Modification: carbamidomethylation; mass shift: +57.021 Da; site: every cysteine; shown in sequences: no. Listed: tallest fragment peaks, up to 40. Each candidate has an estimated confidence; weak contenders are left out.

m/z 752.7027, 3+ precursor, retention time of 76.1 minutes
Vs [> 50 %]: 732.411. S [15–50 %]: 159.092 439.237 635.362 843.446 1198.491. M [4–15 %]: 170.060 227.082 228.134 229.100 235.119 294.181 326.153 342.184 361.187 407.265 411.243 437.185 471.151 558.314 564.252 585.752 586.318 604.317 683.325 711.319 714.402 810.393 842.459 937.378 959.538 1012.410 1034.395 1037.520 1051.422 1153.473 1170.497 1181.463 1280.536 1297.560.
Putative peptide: WGEDPHSQGGFVVQPPMLFK
Assignment confidence: high, 90%
Alternatives: none
PTMs: none | Elemental formula: C105H150N26O28S | Monoisotopic mass: 2255.0834 Da | Precursor mass error: +1.3 ppm | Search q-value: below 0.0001 | Neutral mass: 2255.086 Da | Order not shown by the fragments: W1-Q8, V13-Q14, P16-M17, F19-K20
What each peak is: y(2) +FK 294.181, y(3) +L 407.265, y(5) +PM 635.362, y(6) +P 732.411, y(8) +VQ 959.538, b(8) 937.378, b(10) +GG 1051.422, b(11) +F 1198.491, b(12) +V 1297.560, y(7)-NH3 843.446, b(10)-NH3 1034.395, b(11)-NH3 1181.463, b(12)-NH3 1280.536, a(11) 1170.497, internal VQ 228.134, internal PM 229.100, internal PH 235.119, internal PPM 326.153, internal PML 342.184, internal GGFV 361.187, internal PPML 439.237, internal PHSQGG 564.252, immonium W 159.092

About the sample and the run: The sample was prepared from Ovis aries. Conditions of this sample: strain: hair sheep. Digestion: trypsin. Spectrometer: Q Exactive Plus.